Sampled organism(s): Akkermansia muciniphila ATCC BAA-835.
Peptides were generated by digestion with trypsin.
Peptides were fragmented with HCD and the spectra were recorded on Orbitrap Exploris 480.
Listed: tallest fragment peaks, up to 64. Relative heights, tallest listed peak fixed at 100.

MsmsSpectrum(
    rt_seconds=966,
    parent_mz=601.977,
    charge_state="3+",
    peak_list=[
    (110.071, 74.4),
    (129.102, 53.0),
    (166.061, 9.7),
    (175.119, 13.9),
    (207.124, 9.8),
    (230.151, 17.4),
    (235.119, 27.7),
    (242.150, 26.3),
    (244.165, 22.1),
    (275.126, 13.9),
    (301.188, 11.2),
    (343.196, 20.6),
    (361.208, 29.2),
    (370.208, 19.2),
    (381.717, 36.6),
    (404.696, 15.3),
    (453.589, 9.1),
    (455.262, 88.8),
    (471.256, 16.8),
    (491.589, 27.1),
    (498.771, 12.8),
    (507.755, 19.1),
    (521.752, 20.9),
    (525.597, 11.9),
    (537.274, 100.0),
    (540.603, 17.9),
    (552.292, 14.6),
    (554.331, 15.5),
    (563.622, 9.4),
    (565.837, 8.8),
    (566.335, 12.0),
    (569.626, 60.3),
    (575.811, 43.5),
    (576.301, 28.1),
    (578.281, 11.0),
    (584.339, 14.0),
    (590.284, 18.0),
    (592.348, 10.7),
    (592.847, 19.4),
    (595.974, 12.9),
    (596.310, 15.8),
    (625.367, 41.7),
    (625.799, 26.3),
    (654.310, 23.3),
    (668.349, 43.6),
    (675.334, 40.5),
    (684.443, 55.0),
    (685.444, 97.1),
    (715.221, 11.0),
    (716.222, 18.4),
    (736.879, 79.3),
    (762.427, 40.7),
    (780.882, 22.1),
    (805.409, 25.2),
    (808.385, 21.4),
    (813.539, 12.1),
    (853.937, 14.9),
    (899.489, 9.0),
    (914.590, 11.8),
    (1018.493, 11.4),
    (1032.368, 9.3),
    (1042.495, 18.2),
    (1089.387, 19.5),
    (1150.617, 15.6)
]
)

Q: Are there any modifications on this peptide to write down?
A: Nope.

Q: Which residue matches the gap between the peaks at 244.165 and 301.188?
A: The gap is 57.023, which matches glycine (G), residue mass 57.021.

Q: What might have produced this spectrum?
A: PPHHGQPGPHHAVPGGPK [near certain, 99%]

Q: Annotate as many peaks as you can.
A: 244.165 [y2], 301.188 [y3], 455.262 [y5], 554.331 [y6], 625.367 [y7], 762.427 [y8], 381.717 [y8++], 899.489 [y9], 498.771 [y10++], 1150.617 [y12], 575.811 [y12++], 668.349 [y14++], 736.879 [y15++], 491.589 [y15+++], 805.409 [y16++], 537.274 [y16+++], 853.937 [y17++], 569.626 [y17+++], 235.119 [b4++], 654.310 [b6], 808.385 [b8], 404.696 [b8++], 1042.495 [b10], 521.752 [b10++], 590.284 [b11++], 625.799 [b12++], 675.334 [b13++], 780.882 [b16++], 129.102 [y1-H2O], 595.974 [p-H2O+++], 275.126 [internal HH], 110.071 [imm H], 596.310 [p-H2O+++ iso1]